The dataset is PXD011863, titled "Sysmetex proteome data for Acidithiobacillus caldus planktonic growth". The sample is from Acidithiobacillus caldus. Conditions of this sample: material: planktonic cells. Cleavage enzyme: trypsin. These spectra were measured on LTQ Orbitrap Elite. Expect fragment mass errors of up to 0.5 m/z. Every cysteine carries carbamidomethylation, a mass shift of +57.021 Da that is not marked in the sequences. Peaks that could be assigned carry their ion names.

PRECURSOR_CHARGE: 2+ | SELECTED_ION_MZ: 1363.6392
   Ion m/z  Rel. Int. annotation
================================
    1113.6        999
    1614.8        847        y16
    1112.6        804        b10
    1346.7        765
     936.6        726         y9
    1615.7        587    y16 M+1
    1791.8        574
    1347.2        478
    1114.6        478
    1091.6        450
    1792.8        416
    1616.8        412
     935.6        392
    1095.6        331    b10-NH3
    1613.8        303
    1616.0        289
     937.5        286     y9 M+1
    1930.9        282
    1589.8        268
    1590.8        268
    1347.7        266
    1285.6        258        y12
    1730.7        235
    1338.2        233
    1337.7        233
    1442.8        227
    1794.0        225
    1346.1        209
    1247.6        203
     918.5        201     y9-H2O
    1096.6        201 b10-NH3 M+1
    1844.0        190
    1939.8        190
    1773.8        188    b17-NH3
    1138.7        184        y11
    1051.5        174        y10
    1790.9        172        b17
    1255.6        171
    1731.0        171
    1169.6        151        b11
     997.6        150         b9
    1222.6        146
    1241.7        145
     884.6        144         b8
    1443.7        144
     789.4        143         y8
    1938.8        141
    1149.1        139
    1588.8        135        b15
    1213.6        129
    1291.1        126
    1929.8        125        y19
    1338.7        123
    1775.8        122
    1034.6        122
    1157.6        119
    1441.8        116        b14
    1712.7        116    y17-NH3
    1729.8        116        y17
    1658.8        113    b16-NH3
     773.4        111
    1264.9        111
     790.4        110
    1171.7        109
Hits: {"IGIFDNHSLDGSNAFSDFGTN[Deamidated]ALNAK": "tentative", "IGIFDNHSLDGSNAFSDFGTNALN[Deamidated]AK": "doubtful"}
Neutral mass: 2725.264 Da